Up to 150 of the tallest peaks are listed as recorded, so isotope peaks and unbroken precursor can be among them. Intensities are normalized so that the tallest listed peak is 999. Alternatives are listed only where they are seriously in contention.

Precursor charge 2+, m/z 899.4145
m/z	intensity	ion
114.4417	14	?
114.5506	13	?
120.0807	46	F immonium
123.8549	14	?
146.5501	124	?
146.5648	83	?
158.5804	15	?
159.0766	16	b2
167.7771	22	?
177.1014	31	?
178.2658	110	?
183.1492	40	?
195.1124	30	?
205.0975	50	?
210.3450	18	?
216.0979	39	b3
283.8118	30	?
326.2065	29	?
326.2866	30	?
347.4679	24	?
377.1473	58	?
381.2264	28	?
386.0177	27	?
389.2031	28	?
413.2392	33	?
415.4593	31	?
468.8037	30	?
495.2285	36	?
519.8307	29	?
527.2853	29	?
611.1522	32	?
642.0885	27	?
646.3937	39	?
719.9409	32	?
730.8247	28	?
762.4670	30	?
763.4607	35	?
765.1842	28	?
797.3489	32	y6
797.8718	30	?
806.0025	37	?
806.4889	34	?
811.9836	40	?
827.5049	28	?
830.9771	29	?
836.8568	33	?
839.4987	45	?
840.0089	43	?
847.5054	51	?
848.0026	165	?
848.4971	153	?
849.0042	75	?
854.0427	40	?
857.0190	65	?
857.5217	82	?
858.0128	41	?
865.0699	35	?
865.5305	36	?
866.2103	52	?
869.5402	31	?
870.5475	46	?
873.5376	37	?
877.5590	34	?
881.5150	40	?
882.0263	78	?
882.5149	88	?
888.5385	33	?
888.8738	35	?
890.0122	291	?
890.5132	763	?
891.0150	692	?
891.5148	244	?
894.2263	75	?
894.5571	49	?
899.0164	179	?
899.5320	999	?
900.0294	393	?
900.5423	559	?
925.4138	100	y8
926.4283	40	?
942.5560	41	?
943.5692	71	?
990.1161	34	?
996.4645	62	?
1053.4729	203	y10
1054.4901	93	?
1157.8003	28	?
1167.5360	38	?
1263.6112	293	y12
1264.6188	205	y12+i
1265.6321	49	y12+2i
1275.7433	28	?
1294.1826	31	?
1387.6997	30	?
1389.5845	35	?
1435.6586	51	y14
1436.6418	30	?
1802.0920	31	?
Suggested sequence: SAGFGDPLGAGAGWSYER
Assignment confidence: probable
Mass error: +1.5 ppm
Cleavages seen: 7 of 17
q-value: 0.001
From protein: Proline-rich protein 12 (PRR12, Q9ULL5)
Position in protein: 7-24
Species: Homo sapiens
Order not shown by the fragments: S1-A2, G5-D6, P7-L8, G9-A10, G11-A12, G13-R18

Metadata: Sample from Homo sapiens. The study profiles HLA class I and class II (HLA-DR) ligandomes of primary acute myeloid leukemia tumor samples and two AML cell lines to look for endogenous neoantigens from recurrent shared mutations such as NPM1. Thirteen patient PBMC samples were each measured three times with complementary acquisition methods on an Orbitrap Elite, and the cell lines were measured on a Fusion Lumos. The sample: clinical group: acute myeloid leukemia; extract: HLA-bound peptides (immunoprecipitation). Undigested sample; no protease applied. Acquired with HCD fragmentation.